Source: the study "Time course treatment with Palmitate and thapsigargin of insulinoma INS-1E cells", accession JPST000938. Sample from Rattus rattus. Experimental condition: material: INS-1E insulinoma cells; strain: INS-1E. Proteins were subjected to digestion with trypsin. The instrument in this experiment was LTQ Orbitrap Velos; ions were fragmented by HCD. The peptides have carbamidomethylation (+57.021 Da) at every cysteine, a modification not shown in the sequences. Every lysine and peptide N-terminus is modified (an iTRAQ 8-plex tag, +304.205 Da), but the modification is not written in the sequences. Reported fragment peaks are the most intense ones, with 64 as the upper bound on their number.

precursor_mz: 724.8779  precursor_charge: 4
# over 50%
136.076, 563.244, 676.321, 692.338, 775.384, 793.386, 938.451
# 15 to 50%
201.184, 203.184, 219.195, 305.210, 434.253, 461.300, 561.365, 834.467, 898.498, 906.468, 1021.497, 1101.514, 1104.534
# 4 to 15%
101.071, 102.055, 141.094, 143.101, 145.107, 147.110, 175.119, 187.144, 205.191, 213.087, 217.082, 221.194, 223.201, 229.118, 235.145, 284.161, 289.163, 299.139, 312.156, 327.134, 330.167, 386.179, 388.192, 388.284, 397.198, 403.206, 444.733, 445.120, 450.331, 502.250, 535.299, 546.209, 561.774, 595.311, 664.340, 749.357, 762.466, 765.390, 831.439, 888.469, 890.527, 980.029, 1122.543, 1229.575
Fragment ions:
- imm. Q, 101.071
- imm. E, 102.055
- imm. Y, 136.076
- y1, 175.119
- int. DT, 217.082
- int. LD, 229.118
- y2, 289.163
- int. YY-CO, 299.139
- tag ion, 305.210
- int. TLD-H2O, 312.156
- int. YY, 327.134
- int. TLD, 330.167
- y3-NH3, 386.179
- y6++, 388.192
- y3, 403.206
- b1, 434.253
- a2, 535.299
- y4-NH3, 546.209
- int. KQ, 561.365
- y4, 563.244
- y13+++, 664.340
- y5, 676.321
- b3, 692.338
- int. DTIK, 762.466
- a4, 765.390
- y6, 775.384
- b4, 793.386
- y10++, 831.439
- b9++, 834.467
- b5-H2O, 888.469
- b10++, 898.498
- b5, 906.468
- y7, 938.451
- b11++, 980.029
- b6, 1021.497
- y8, 1101.514
- b7-H2O, 1104.534
- b7, 1122.543
- y9, 1229.575
Hits:
* EEETLDTIKQYYVLCNNR (0.99)
Calculated monoisotopic mass: 2895.4898 Da
Precursor error: -2.5 ppm
Share of listed intensity explained: 78%
Bonds covered: 16 of 17